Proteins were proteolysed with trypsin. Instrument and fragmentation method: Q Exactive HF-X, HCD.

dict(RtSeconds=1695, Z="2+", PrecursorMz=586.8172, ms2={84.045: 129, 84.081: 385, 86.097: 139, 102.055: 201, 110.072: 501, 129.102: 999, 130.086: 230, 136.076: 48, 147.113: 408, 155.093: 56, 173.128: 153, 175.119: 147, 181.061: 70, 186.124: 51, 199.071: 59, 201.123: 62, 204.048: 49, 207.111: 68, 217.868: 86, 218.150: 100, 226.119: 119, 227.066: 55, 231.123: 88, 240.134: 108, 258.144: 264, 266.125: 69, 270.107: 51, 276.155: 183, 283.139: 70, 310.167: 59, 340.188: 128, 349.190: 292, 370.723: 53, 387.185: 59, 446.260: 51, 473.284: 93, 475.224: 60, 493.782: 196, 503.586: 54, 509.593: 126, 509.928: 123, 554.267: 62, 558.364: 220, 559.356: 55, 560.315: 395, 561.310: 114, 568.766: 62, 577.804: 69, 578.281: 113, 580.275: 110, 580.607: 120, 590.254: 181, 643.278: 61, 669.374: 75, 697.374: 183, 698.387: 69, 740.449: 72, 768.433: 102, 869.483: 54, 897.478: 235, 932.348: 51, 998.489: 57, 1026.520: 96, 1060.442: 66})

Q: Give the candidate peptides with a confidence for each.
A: GEVRLNVEEK
Chance of being right: 99%

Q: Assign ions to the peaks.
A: 84.045: E-H2O immonium | 84.081: K-NH3 immonium | 86.097: L/I immonium | 102.055: E immonium | 129.102: y1-H2O | 130.086: y1-NH3 | 147.113: y1 | 258.144: a3 | 276.155: y2 | 387.185: y3-H2O | 493.782: y8++ | 768.433: b7 | 869.483: y7-H2O | 897.478: b8 | 1026.520: b9

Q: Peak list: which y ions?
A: y1, y2 and y8.

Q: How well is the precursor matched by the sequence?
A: Expected m/z 586.8171; deviation +0.1 ppm.

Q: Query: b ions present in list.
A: b7, b8 and b9.